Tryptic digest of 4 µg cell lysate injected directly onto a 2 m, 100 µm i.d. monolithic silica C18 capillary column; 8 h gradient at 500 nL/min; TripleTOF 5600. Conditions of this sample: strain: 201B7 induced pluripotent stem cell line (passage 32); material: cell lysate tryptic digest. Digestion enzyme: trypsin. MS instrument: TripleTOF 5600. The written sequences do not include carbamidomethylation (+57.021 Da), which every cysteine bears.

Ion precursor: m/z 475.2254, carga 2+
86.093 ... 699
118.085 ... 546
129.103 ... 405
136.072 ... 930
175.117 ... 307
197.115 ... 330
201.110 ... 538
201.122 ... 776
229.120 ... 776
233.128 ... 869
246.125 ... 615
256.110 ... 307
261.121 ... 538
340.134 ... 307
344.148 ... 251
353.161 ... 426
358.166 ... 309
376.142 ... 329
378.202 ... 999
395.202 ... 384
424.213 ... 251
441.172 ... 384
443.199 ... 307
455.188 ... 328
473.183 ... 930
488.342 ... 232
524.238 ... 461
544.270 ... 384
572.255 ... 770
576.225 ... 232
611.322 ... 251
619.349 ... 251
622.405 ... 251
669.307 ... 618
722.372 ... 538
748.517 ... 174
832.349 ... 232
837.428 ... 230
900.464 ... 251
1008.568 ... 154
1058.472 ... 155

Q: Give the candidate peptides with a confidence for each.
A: DLEDVPYV, very high, 99%

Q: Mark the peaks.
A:
378.202 → y3
473.183 → b4
201.122 → a2
229.120 → b2
572.255 → b5
669.307 → b6
118.085 → y1
358.166 → b3